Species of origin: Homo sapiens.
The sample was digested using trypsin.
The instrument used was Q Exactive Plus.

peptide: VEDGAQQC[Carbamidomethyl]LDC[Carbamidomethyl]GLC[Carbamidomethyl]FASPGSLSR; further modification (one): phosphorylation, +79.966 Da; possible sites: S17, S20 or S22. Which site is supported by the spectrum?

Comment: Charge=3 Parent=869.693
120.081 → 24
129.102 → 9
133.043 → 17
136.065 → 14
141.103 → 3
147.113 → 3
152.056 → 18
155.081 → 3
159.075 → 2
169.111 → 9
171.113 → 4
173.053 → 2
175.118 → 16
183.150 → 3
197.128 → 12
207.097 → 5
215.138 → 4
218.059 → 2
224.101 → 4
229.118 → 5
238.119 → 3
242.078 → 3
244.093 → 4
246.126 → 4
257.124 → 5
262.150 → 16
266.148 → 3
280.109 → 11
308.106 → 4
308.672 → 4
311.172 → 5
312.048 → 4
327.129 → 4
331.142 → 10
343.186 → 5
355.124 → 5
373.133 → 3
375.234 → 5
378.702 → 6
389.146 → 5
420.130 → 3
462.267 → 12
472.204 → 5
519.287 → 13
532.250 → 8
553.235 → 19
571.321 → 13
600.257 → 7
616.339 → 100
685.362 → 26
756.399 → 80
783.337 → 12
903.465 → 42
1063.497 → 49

Evidence: y4 at 462.267, y5 at 519.287 and y6 at 616.339. Fits S17. Does not fit S20. The fragment evidence, y2 at 262.150, y5 at 519.287 and y6 at 616.339, agrees with S17 but not with S22. S17 carries the modification: VEDGAQQC[Carbamidomethyl]LDC[Carbamidomethyl]GLC[Carbamidomethyl]FAS[Phospho]PGSLSR.

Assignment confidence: confident, 99%
Fragment matches:
mz,ion
120.081,Imm-F
133.043,Imm-C(cam)
155.081,int. PG
171.113,int. GL
173.053,int. DG
175.118,y1
218.059,int. C[Carbamidomethyl]G
229.118,b2
244.093,int. DGA
257.124,int. QQ
262.150,y2
280.109,int. C[Carbamidomethyl]F-CO
308.106,int. C[Carbamidomethyl]F
308.672,y6²⁺
331.142,int. C[Carbamidomethyl]GL
343.186,y7-H3PO4²⁺
373.133,int. EDGA
375.234,y3
378.702,y8-H3PO4²⁺
389.146,int. C[Carbamidomethyl]LD
462.267,y4
472.204,b5
519.287,y5
532.250,y10-H3PO4²⁺
600.257,b6
616.339,y6
685.362,y7-H3PO4
756.399,y8-H3PO4
783.337,y7
903.465,y9-H3PO4
1063.497,y10-H3PO4